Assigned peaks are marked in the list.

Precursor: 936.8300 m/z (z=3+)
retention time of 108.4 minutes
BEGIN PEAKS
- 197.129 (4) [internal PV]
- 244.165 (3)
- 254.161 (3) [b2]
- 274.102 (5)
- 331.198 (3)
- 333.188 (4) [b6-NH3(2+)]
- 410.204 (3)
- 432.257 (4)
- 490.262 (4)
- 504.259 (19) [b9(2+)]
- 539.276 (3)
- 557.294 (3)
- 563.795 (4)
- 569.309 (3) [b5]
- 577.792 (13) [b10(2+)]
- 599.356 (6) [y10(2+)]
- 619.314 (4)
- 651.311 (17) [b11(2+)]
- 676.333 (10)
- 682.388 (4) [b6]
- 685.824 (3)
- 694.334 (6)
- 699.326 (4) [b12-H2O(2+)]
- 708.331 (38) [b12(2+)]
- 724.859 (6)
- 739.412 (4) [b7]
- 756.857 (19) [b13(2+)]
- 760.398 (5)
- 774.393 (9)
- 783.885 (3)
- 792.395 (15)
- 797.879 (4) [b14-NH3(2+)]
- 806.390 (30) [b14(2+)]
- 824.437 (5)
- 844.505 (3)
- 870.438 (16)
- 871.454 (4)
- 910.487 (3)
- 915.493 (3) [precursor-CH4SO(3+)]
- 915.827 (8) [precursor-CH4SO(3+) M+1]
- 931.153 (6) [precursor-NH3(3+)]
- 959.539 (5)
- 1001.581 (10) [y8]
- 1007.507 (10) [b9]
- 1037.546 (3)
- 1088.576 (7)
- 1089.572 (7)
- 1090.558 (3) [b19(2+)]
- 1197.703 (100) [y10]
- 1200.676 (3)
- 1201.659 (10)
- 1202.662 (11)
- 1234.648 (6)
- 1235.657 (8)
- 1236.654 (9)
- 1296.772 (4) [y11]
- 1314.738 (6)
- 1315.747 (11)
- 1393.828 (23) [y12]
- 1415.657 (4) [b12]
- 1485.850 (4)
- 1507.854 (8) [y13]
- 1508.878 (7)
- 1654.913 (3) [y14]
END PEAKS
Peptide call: RPESVIGMHFM(ox)NPVPVMQLVEIIR [70%]; else RPESVIGMHFM(ox)NPVPVMQLVELIR [30%]

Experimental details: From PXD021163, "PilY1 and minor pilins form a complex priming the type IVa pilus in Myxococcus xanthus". The sample was taken from Myxococcus xanthus DK 1622. Recorded for this sample: strain: DK1622 derivative. The proteins underwent trypsin digestion. Acquisition instrument: Q Exactive.